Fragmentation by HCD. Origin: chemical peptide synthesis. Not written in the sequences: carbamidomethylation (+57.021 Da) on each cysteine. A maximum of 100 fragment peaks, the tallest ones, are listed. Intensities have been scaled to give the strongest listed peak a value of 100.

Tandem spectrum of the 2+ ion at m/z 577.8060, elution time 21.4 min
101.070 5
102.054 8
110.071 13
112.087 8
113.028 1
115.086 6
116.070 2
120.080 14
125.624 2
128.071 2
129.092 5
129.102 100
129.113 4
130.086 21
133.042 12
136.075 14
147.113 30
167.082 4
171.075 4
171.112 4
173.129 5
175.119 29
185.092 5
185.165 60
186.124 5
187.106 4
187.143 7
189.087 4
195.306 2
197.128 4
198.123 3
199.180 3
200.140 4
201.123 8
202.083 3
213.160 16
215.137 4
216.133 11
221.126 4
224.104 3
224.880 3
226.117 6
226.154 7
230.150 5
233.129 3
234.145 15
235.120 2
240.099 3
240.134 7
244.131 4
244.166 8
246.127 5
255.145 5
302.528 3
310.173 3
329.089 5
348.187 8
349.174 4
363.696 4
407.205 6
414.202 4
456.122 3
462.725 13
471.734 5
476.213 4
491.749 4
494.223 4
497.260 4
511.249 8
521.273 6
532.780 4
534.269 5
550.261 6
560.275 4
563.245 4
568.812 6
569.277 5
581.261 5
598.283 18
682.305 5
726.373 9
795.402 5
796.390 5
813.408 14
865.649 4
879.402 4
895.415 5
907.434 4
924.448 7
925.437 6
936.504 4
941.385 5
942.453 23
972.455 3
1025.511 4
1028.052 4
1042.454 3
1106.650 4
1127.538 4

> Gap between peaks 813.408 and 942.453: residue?
The spacing comes out at 129.045. That corresponds to glutamate (E), residue mass 129.043.

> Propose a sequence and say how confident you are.
LVESKSYNSK (very strong, 99%)

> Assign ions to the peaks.
102.05 (Imm-E) | 129.10 (y1-H2O) | 130.09 (y1-NH3) | 136.08 (Imm-Y) | 147.11 (y1) | 185.17 (a2) | 202.08 (NS internal) | 213.16 (b2) | 216.13 (y2-H2O) | 234.15 (y2) | 348.19 (y3) | 363.70 (y6²⁺) | 407.21 (y7²⁺) | 462.73 (y8-H2O²⁺) | 471.73 (y8²⁺) | 494.22 (y4-NH3) | 511.25 (y4) | 521.27 (y9²⁺) | 568.81 (parent-H2O²⁺) | 581.26 (y5-NH3) | 598.28 (y5) | 726.37 (y6) | 795.40 (y7-H2O) | 796.39 (y7-NH3) | 813.41 (y7) | 924.45 (y8-H2O) | 925.44 (y8-NH3) | 942.45 (y8)

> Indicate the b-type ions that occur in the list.
b2.

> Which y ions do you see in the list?
y1, y2, y3, y4, y5, y6, y7, y8 and y9.

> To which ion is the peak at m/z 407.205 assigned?
mz=407.205; ion=y7²⁺; description=the last 7 residues (SKSYNSK), charge 2+

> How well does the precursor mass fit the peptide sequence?
A theoretical m/z of 577.8062 puts the error at -0.4 ppm.